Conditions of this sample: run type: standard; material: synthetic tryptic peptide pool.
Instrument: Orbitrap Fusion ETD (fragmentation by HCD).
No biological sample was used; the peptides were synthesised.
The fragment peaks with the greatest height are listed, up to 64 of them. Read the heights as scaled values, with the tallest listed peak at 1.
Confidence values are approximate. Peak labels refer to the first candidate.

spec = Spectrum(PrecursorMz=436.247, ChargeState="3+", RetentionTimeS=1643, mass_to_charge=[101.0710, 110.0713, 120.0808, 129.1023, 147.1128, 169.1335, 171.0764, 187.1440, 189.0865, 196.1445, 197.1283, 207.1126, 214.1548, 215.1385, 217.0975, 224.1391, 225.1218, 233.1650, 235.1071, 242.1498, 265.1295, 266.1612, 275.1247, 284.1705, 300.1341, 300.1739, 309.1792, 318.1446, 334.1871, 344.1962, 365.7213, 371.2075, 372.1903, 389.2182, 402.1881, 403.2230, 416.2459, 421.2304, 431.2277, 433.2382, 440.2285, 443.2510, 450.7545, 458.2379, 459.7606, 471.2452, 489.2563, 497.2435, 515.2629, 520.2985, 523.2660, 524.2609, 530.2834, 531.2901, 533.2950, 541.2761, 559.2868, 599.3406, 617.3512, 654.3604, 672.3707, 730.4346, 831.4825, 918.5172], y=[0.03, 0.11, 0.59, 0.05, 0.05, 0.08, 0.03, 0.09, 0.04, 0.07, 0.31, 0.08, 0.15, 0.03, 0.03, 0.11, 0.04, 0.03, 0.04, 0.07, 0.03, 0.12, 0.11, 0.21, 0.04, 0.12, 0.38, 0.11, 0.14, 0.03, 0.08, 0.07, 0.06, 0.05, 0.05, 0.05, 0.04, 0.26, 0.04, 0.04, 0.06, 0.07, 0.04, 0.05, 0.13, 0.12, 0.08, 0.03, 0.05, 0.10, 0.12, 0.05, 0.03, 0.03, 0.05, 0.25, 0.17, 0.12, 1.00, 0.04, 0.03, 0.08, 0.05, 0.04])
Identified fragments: y1 +K 147.1128 | y2 +H 284.1705 | y3 +H 421.2304 | y4 +V 520.2985 | y5 +P 617.3512 | y5++ 309.1792 | y6 +L 730.4346 | y6++ 365.7213 | y7 +T 831.4825 | y7++ 416.2459 | y8 +S 918.5172 | y8++ 459.7606 | y9++ +F 533.2950 | b2 +QL 242.1498 | b3 +F 389.2182 | y1-H2O 129.1023 | y2-H2O 266.1612 | y3-H2O 403.2230 | y8-H2O++ 450.7545 | b2-H2O 224.1391 | b2-NH3 225.1218 | b3-H2O 371.2075 | b3-NH3 372.1903 | b4-H2O 458.2379 | b5-H2O 559.2868 | b6-H2O 672.3707 | a1 101.0710 | a2 214.1548 | PV-CO internal 169.1335 | ST-H2O internal 171.0764 | TL-CO internal 187.1440 | ST internal 189.0865 | PV internal 197.1283 | FS-CO internal 207.1126 | TL internal 215.1385 | FS-H2O internal 217.0975 | FS internal 235.1071 | HH internal 275.1247 | PVH internal 334.1871 | PVHH internal 471.2452 | Imm-H 110.0713 | Imm-F 120.0808
Interpretation: QLFSTLPVHHK - 99%
PTMs: none
Chemical formula: C61H95N17O15
Monoisotopic mass: 1305.7194 Da
Bonds covered: 9 of 10
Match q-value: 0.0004
Observed mass: 1305.719 Da